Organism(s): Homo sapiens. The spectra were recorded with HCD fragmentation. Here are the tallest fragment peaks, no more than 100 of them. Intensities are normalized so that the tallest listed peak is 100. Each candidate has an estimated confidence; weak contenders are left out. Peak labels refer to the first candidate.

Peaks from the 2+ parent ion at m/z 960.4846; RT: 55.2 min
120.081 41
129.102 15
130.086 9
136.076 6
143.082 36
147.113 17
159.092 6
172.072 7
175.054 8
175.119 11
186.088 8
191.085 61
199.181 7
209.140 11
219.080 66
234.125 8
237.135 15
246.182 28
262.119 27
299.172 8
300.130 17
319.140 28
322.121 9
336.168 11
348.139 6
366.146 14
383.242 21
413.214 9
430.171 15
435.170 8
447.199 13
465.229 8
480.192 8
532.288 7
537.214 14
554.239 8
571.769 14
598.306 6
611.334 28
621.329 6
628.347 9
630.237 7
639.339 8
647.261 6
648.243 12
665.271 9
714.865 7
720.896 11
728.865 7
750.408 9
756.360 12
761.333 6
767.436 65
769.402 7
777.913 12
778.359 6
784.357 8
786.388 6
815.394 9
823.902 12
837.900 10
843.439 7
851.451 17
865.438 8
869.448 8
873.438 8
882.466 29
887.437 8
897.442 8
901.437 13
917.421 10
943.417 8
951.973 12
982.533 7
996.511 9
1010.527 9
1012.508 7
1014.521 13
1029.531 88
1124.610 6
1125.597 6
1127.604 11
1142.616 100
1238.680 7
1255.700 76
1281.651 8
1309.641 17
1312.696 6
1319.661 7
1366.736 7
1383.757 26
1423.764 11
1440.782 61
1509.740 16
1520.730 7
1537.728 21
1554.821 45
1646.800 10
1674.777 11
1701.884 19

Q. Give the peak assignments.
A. 1142.616 -> y9; 1029.531 -> y8; 1255.700 -> y10; 219.080 -> b2; 767.436 -> y6; 191.085 -> a2; 1440.782 -> y12; 1554.821 -> y13; 120.081 -> F immonium; 882.466 -> y7; 246.182 -> y2; 319.140 -> int(FNG); 611.334 -> y5; 262.119 -> int(FN); 1383.757 -> y11; 383.242 -> y3; 1537.728 -> b13; 1701.884 -> y14; 1309.641 -> b11; 851.451 -> y14++; 300.130 -> int(NGQ); 147.113 -> y1; 1509.740 -> a13; 237.135 -> int(HV); 129.102 -> y1-H2O; 537.214 -> b5; 366.146 -> b3; 447.199 -> int(FNGQ); 951.973 -> precursor-NH3++; 777.913 -> y13++; 648.243 -> b6-NH3; 1674.777 -> b14; 209.140 -> int(HV-CO); 720.896 -> y12++; 1423.764 -> y12-NH3; 837.900 -> b14++; 1646.800 -> a14; 665.271 -> b6; 750.408 -> y6-NH3; 628.347 -> y10++; 130.086 -> y1-NH3; 413.214 -> int(NGQL); 865.438 -> y7-NH3; 887.437 -> b15++; 480.192 -> b4; 465.229 -> int(PMHV); 1281.651 -> a11; 234.125 -> int(FN-CO); 186.088 -> int(GQ); 873.438 -> b8-H2O; 299.172 -> int(GQL); 1238.680 -> y10-NH3; 172.072 -> int(NG); 769.402 -> y13-NH3++; 1012.508 -> y8-NH3; 1366.736 -> y11-NH3; 532.288 -> int(LFDR); 761.333 -> b7-NH3; 778.359 -> b7; 348.139 -> b3-H2O; 647.261 -> b6-H2O; 1125.597 -> y9-NH3; 1124.610 -> y9-H2O

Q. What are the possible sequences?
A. SMFNGQLLFDRPMHVK
Assignment confidence: 99%
Not ruled out: nothing close

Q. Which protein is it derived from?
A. Heterogeneous nuclear ribonucleoprotein M (HNRNPM, P52272), residues 262 to 277.